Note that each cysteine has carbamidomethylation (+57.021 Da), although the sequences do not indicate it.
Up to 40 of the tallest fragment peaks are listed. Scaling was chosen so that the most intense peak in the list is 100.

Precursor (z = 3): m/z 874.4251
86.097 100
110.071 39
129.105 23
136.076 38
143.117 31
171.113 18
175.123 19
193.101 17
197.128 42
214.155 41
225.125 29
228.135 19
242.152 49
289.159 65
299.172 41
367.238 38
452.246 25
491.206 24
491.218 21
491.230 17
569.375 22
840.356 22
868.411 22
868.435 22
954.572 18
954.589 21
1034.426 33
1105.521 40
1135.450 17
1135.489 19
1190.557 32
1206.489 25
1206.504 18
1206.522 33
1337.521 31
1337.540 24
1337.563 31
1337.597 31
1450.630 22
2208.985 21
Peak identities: 86.097 is immonium L/I; 289.159 is y3; 242.152 is b2; 299.172 is b3; 214.155 is a2; 1105.521 is y22²⁺; 110.071 is immonium H; 136.076 is immonium Y; 1206.522 is y12; 1034.426 is y10; 1190.557 is y24²⁺; 1337.563 is y13; 143.117 is internal LG-CO; 225.125 is b2-NH3; 452.246 is b5-NH3; 1450.630 is y14; 840.356 is y8; 868.435 is p-H2O³⁺; 491.218 is y5; 1135.489 is y11; 228.135 is internal NL; 171.113 is internal LG
Proposed peptide: QLGIGYANLGALLMATGHAYDSDGGR (prob. 90%)
Modified residues: none
Calculated mass: 2620.2704 Da
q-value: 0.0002

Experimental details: The biological source of the sample is Streptomyces globisporus. Protease: trypsin. These spectra were measured on TripleTOF 5600.